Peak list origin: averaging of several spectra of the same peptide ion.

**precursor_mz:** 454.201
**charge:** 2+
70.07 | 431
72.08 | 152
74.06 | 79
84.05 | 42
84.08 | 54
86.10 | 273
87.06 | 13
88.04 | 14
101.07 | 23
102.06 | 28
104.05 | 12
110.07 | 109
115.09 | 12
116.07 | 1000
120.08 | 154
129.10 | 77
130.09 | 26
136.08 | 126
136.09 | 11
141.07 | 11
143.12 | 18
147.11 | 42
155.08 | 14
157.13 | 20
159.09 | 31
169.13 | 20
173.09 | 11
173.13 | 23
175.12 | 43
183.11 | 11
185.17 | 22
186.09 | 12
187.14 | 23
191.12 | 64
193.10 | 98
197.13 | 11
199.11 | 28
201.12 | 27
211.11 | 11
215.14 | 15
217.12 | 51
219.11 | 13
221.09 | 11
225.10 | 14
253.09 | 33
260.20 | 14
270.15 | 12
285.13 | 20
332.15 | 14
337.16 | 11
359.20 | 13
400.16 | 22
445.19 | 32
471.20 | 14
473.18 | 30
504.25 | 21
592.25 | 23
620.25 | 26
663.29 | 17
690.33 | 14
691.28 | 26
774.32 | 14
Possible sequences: {"GYDHFATP": "confident"}
Mods: none | Theoretical neutral mass: 906.3872 Da | Intensity explained: 68% | Backbone bonds with an ion: 5 of 7 | Protein: Thiamine-monophosphate kinase (thiL, P0AGG0) | Organism: Escherichia coli | Residues whose order the peaks leave open: G1-Y2, D3-H4
Fragment ions: imm. P (70.07), imm. T (74.06), imm. D (88.04), imm. H (110.07), y1 (116.07), imm. F (120.08), imm. Y (136.08), int(AT-H2O) (155.08), int(AT) (173.09), int(FA-CO) (191.12), a2 (193.10), y2-H2O (199.11), y2 (217.12), int(FA) (219.11), b2 (221.09), int(DH-CO) (225.10), int(DH) (253.09), y3-H2O (270.15), int(HF) (285.13), int(DHF) (400.16), a4 (445.19), int(DHFA) (471.20), b4 (473.18), a5 (592.25), b5 (620.25), a6 (663.29), b6 (691.28), b7-H2O (774.32)

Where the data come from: The sample material stems from Escherichia coli. For these spectra the fragmentation method was HCD.